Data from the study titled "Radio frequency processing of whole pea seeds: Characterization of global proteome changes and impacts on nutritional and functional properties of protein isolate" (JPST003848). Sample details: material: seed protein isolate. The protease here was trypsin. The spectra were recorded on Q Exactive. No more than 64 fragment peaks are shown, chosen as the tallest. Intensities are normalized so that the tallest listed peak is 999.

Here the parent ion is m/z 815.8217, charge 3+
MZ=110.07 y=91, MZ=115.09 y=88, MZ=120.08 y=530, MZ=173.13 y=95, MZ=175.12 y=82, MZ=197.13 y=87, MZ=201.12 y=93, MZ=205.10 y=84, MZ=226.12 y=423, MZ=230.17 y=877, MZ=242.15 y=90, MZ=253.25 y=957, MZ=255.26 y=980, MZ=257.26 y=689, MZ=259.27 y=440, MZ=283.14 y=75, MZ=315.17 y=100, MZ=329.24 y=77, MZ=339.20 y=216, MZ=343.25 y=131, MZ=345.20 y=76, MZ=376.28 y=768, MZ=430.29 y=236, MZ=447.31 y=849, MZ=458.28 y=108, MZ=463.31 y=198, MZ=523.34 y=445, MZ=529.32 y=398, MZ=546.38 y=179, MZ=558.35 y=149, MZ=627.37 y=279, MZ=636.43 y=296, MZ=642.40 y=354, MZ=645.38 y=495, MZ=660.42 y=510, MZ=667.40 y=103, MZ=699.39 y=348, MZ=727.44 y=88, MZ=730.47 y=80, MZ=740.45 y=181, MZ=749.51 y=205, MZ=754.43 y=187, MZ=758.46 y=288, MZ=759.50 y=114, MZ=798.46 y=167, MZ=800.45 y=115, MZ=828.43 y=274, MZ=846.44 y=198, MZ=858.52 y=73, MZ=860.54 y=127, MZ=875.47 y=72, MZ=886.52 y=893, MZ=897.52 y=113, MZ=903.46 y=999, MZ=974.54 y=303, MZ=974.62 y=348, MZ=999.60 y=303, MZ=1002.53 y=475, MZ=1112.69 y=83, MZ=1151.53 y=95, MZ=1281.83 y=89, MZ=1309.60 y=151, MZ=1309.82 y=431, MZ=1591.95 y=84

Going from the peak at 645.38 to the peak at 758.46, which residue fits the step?
Peak-to-peak difference 113.08; matches leucine or isoleucine (L/I), residue mass 113.08.

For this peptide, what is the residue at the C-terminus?
That is lysine (K).

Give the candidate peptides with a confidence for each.
[+229.1629]-LSQSIQILSNSAPQLLFK[+229.1629]
How sure: almost certain, 99%

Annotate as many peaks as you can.
376.28 [y1] | 523.34 [y2] | 636.43 [y3] | 749.51 [y4] | 974.62 [y6] | 343.25 [b1] | 430.29 [b2] | 558.35 [b3] | 645.38 [b4] | 758.46 [b5] | 886.52 [b6] | 999.60 [b7] | 1112.69 [b8] | 860.54 [y5-NH3] | 627.37 [b4-H2O] | 740.45 [b5-H2O] | 730.47 [a5] | 858.52 [a6] | 315.17 [internal-LSN] | 339.20 [internal-PQL] | 120.08 [imm(F)] | 230.17 [cleaved tag]

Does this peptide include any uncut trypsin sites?
Zero.

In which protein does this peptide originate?
Class IV aminotransferase (KIW84_065631, A0A9D4WF87, Pisum sativum), residues 68 to 85.

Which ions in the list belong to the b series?
b1, b2, b3, b4, b5, b6, b7 and b8.

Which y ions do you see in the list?
y1, y2, y3, y4 and y6.